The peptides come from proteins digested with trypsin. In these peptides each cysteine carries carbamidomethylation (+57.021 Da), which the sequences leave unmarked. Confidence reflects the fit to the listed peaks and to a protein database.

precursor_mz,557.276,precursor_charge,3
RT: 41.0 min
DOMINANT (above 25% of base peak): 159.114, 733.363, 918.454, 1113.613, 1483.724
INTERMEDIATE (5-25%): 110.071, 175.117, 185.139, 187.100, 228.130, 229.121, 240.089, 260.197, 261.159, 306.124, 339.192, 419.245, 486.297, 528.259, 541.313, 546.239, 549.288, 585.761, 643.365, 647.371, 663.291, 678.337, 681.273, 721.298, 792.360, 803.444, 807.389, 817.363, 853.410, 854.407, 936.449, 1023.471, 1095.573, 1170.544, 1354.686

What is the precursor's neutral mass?
1668.806 Da. Working: subtract the proton mass 1.00728 from the m/z, then multiply by 3.

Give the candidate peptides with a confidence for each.
1) SVEALDHDGVVEMIR: 99%

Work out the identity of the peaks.
y1 at 175.117, y3 at 419.245, y5 at 647.371, y7 at 803.444, y8 at 918.454, y9++ at 528.259, y10 at 1170.544, y10++ at 585.761, y12 at 1354.686, y13 at 1483.724, b10 at 1023.471, y13-H2O++ at 733.363, a2 at 159.114, internal VE at 229.121, imm. H at 110.071

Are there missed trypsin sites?
There are none.

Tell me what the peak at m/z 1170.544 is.
m/z 1170.544 is assigned as y10, that is, the last 10 residues (DHDGVVEMIR), charge 1+.

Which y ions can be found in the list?
y1, y3, y5, y7, y8, y9, y10, y12 and y13.

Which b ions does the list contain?
b10.